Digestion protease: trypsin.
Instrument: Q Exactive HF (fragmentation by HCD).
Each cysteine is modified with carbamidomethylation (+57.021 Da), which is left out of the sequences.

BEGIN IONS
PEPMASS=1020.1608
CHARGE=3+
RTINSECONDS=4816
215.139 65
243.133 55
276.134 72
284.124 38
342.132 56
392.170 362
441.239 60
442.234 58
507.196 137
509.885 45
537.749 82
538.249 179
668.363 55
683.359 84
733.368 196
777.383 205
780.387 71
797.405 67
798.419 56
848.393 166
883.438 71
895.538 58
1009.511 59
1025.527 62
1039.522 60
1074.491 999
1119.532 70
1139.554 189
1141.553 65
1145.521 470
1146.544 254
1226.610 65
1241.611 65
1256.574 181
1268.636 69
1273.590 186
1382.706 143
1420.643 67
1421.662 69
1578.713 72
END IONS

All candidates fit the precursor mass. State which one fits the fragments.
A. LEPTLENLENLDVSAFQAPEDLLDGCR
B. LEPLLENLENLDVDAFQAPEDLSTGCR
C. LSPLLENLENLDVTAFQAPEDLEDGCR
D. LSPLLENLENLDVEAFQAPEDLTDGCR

It's A: LEPTLENLENLDVSAFQAPEDLLDGCR. The b and y ion matches total 15 for A, 2 for B, 3 for C and 3 for D.

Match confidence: near certain, 99%
Identified fragments: a2 (215.139); b2 (243.133); FQ internal (276.134); PED internal (342.132); y3 (392.170); b4 (441.239); y4 (507.196); y9++ (537.749); PTLENL internal (668.363); b6 (683.359); y6 (733.368); b7-NH3 (780.387); b7 (797.405); y7 (848.393); b9 (1039.522); y9 (1074.491); y10 (1145.521); y11-NH3 (1256.574); y11 (1273.590); y12 (1420.643); y14 (1578.713)